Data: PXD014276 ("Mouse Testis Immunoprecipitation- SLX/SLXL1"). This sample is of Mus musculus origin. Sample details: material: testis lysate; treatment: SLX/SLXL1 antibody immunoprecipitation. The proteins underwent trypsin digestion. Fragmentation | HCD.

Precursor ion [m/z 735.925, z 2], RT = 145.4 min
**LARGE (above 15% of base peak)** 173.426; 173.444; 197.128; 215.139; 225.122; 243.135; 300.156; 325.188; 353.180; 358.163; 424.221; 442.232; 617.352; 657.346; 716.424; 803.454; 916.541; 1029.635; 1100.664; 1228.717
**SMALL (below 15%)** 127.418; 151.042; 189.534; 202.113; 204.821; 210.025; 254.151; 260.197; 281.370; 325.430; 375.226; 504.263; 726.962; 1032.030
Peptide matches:
#1 ELGAALLSVLEDLK [0.99]
Chemical formula: C66H115N15O22; Calculated mass: 1469.8341 Da; Matched intensity: 68%; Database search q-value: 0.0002; Species: Mus musculus; Stretches of unproven order: E1-L2, L13-K14
Matched peaks: 215.14 is a2, 225.12 is b2-H2O, 243.14 is b2, 260.20 is y2, 300.16 is b3, 353.18 is b4-H2O, 358.16 is internal LED, 375.23 is y3, 424.22 is b5-H2O, 442.23 is b5, 504.26 is y4, 617.35 is y5, 716.42 is y6, 803.45 is y7, 916.54 is y8, 1029.64 is y9, 1100.66 is y10, 1228.72 is y12